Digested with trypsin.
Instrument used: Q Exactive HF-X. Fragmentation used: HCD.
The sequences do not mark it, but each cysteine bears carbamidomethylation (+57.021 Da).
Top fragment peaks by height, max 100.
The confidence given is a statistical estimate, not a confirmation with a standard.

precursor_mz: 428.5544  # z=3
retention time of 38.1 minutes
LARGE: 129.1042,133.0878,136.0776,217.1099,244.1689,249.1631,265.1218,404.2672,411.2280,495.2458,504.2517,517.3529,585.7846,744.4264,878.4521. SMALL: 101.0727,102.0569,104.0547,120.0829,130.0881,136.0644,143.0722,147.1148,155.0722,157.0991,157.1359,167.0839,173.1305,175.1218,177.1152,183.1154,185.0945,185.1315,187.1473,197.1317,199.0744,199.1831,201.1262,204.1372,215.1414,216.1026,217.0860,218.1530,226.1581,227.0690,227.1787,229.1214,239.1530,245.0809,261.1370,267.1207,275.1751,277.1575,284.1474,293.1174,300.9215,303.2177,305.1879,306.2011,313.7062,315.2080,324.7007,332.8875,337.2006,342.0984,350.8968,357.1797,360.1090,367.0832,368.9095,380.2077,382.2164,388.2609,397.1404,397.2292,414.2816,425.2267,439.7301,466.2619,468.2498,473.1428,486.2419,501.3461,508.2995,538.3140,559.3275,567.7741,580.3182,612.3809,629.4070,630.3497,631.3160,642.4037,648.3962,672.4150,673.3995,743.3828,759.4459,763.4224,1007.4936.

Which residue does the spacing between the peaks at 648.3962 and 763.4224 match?
The spacing of 115.0262 matches aspartate (D), whose residue mass is 115.0269.

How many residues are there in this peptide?
Length: 10 residues.

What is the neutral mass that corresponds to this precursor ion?
From (m/z − 1.00728) × 3 we get 1282.641 Da.

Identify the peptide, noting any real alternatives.
* LYEDDMLTKR (confidence 99%)

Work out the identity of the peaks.
imm(E) = 102.06 | imm(M) = 104.05 | imm(Y) = 136.08 | y1 = 175.12 | a2 = 249.16 | b2 = 277.16 | y2 = 303.22 | y5^2 = 324.70 | internal EDD-H2O = 342.10 | internal EDD = 360.11 | y6^2 = 382.22 | y3 = 404.27 | y7^2 = 439.73 | y8-H2O^2 = 495.25 | y8^2 = 504.25 | y4 = 517.35 | y9^2 = 585.78 | y5 = 648.40 | y6 = 763.42 | y7 = 878.45 | y8 = 1007.49
Probably co-isolated: LDQILAGK (2+, m/z 429.26): y1 = 147.11 | y2 = 204.14 | b2 = 229.12 | y3 = 275.18 | b3 = 357.18 | y4 = 388.26 | y5 = 501.35 | y6 = 629.41